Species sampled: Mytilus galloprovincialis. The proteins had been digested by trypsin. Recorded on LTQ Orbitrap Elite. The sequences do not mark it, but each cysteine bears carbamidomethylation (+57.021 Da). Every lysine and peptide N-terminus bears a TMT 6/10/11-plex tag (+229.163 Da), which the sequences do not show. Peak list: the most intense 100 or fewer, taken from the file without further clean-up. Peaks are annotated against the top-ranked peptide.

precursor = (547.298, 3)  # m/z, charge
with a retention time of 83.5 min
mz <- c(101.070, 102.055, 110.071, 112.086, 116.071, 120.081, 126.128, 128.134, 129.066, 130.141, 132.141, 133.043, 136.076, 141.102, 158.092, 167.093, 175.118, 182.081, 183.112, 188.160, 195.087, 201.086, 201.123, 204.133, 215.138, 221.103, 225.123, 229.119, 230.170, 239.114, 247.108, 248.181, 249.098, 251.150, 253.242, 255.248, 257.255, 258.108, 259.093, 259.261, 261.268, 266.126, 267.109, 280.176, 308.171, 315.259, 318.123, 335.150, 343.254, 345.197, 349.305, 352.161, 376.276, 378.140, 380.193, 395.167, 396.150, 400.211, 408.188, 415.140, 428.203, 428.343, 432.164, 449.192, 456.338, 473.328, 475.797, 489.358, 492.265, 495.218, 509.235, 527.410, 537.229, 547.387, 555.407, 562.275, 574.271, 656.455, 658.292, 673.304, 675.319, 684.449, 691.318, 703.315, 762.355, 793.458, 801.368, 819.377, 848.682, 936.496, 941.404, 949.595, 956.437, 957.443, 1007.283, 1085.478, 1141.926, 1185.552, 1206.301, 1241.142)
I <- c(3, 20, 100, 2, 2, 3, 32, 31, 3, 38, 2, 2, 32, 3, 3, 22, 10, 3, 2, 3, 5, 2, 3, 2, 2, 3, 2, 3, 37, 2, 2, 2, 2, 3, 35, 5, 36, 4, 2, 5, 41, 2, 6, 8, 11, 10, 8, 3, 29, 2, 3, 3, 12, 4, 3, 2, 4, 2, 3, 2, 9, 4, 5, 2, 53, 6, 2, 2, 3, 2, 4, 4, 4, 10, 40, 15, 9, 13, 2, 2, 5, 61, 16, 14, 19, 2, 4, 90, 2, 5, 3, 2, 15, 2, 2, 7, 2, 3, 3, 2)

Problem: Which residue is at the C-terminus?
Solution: Arginine, symbol R.

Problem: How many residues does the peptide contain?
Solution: Length: 12 residues.

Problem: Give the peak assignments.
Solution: 175.118 [y1 +R] | 335.150 [y2 +C] | 449.192 [y3 +N] | 562.275 [y4 +L] | 691.318 [y5 +E] | 762.355 [y6 +A] | 819.377 [y7 +G] | 956.437 [y8 +H] | 1085.478 [y9 +E] | 343.254 [b1 +I] | 456.338 [b2 +L] | 555.407 [b3 +V] | 684.449 [b4 +E] | 158.092 [y1-NH3] | 318.123 [y2-NH3] | 432.164 [y3-NH3] | 673.304 [y5-H2O] | 801.368 [y7-H2O] | 315.259 [a1] | 428.343 [a2] | 527.410 [a3] | 656.455 [a4] | 101.070 [GA-CO internal] | 129.066 [GA internal] | 167.093 [HG-CO internal] | 195.087 [HG internal] | 201.086 [AE internal] | 201.123 [VE-CO internal] | 229.119 [VE internal] | 239.114 [EH-CO internal] | 249.098 [EH-H2O internal] | 258.108 [GAE internal] | 266.126 [HGA internal] | 267.109 [EH internal] | 395.167 [EHGA internal] | 102.055 [E immonium] | 110.071 [H immonium] | 112.086 [R-NH3 immonium] | 133.043 [C(cam) immonium] | 230.170 [intact tag] | 126.128 [reporter ion] | 128.134 [reporter ion] | 130.141 [reporter ion] | 957.443 [y8 isotope]

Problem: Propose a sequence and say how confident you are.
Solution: ILVEHGAELNCR
Confidence: confident
Alternatives: -

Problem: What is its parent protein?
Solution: Serine/threonine-protein phosphatase 6 regulatory ankyrin repeat subunit A (MGAL_10B079087, A0A8B6F7G8), residues 353 to 364.

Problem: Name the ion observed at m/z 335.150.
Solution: For m/z 335.150, the assignment is y2: the last 2 residues (CR), charge 1+.